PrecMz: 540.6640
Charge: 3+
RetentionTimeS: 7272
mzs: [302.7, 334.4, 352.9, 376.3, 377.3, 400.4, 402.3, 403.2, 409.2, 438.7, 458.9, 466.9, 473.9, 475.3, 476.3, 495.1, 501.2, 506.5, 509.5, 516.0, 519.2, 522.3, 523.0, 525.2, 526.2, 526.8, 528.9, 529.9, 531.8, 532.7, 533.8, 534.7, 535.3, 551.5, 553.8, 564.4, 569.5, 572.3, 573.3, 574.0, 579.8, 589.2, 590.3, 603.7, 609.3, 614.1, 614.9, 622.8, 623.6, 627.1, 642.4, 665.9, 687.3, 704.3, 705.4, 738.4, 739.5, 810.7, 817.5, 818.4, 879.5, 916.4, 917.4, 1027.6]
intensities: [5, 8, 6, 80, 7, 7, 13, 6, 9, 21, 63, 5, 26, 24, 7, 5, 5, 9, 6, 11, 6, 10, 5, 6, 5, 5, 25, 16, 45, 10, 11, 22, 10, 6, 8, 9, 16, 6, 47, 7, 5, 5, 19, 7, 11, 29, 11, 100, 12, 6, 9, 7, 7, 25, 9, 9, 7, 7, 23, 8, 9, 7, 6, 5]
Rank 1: [TMT6plex]-YLPSIINDVK[TMT6plex]
Reliability: leaning
Other candidates: [TMT6plex]-YLPTIVNDVK[TMT6plex] (doubtful)
Neutral mass: 1618.970 Da
Assigned peaks (first sequence):
622.8  b9++
376.3  y1
458.9  b6++
573.3  b8++
704.3  y4
475.3  y2
817.5  y5
534.7  prec-H2O+++
590.3  y3
402.3  b5++
516.0  b7++
409.2  y5++
564.4  b8-H2O++
705.4  y4 isotope
818.4  y5 isotope
916.4  b6
687.3  y4-NH3
476.3  y2 isotope
377.3  y1 isotope
509.5  y7++
572.3  y3-H2O

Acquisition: The specimen is from Homo sapiens. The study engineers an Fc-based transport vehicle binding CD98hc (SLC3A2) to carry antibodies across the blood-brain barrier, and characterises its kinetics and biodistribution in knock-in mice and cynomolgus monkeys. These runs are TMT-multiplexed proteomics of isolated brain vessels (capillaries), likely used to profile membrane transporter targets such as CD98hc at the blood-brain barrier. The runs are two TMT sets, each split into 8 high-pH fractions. Protease for the digest: trypsin. Fragmentation by CID; spectra measured on Orbitrap Fusion. Low-resolution MS/MS; allow 0.5 m/z on fragment masses.